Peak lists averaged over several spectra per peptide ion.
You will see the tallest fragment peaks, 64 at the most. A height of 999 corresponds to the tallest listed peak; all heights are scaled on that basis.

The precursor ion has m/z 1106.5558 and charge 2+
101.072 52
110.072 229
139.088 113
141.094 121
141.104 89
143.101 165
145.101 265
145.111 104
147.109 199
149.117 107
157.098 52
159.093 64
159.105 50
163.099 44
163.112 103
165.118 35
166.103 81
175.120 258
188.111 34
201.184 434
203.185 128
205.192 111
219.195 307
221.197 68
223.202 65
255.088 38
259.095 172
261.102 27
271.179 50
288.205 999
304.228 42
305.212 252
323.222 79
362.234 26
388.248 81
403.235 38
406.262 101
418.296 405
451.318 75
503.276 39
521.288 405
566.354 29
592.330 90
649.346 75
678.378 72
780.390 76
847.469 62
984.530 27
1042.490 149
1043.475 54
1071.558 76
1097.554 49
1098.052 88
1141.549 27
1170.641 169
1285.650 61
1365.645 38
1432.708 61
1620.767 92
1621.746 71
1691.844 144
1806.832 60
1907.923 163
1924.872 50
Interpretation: (+304.21)-TDAGMFDVSHMTIVDLR [0.99]
Modifications: an iTRAQ 8-plex tag on the N-terminus | Molecular formula: C88[13C]7H154N25[15N]O30S2 | Intensity explained: 49% | Protein: Aminomethyltransferase (gcvT, P27248) | Species: Escherichia coli | Stretches of unproven order: M11-V14
Assignments:
101.072 52 none
110.072 229 imm(H)
139.088 113 none
141.094 121 none
141.104 89 none
143.101 165 none
145.101 265 none
145.111 104 none
147.109 199 none
149.117 107 none
157.098 52 none
159.093 64 none
159.105 50 none
163.099 44 none
163.112 103 none
165.118 35 none
166.103 81 none
175.120 258 y1+
188.111 34 none
201.184 434 none
203.185 128 none
205.192 111 none
219.195 307 none
221.197 68 none
223.202 65 none
255.088 38 none
259.095 172 none
261.102 27 none
271.179 50 y2-NH3+
288.205 999 y2+
304.228 42 none
305.212 252 whole tag
323.222 79 none
362.234 26 none
388.248 81 none
403.235 38 y3+
406.262 101 b1+
418.296 405 none
451.318 75 none
503.276 39 b2-H2O+
521.288 405 b2+
566.354 29 none
592.330 90 b3+
649.346 75 b4+
678.378 72 none
780.390 76 b5+
847.469 62 y7+
984.530 27 y8+
1042.490 149 b7+
1043.475 54 none
1071.558 76 y9+
1097.554 49 precursor-H2O++
1098.052 88 precursor-NH3++
1141.549 27 b8+
1170.641 169 y10+
1285.650 61 y11+
1365.645 38 b10+
1432.708 61 y12+
1620.767 92 y14+
1621.746 71 y14+ isotope
1691.844 144 y15+
1806.832 60 y16+
1907.923 163 none
1924.872 50 b15+

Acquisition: The sample derives from Escherichia coli. Fragmented by HCD.